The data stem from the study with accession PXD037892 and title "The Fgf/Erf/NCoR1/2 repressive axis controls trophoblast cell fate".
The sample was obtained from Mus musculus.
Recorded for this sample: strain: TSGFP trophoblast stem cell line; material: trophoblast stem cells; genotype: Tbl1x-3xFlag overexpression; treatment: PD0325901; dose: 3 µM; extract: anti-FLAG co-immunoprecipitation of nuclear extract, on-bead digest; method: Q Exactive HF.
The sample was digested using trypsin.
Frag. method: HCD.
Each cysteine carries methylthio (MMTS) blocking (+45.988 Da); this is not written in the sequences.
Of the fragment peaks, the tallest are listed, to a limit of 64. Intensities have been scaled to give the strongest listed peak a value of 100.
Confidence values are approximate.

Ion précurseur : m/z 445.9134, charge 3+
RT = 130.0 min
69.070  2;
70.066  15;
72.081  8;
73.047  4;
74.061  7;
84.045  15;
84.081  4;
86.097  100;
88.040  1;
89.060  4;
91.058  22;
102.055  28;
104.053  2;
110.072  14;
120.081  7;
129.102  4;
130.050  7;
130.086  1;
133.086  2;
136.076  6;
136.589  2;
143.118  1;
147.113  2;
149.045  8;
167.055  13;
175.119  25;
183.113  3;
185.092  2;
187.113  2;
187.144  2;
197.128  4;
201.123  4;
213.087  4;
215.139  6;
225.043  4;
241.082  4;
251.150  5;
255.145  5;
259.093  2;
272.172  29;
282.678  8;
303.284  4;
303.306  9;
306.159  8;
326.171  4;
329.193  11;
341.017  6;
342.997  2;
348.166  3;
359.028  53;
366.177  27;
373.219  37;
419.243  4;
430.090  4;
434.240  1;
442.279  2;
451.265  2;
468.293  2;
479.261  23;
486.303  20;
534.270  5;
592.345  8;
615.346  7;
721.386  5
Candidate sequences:
1. DLHLLEEITPR	99%
Molecular formula: C59H98N16O19
Mass error: -0.8 ppm
Share of listed intensity explained: 64%
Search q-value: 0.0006
From protein: Utrophin (Utrn, E9Q6R7)
Precursor neutral mass: 1334.718 Da
Explained peaks: 70.066 [P immonium], 74.061 [T immonium], 84.045 [E-H2O immonium], 86.097 [L/I immonium], 88.040 [a1], 102.055 [E immonium], 110.072 [H immonium], 136.589 [y2++], 175.119 [y1], 187.113 [y3++], 187.144 [internal IT-CO], 197.128 [internal IT-H2O], 201.123 [a2], 215.139 [internal IT], 241.082 [internal EE-H2O], 251.150 [internal LH], 255.145 [y2-NH3], 259.093 [internal EE], 272.172 [y2], 348.166 [b3-H2O], 366.177 [b3], 373.219 [y3], 451.265 [a4], 468.293 [y4-H2O], 479.261 [b4], 486.303 [y4], 592.345 [b5], 615.346 [y5], 721.386 [b6]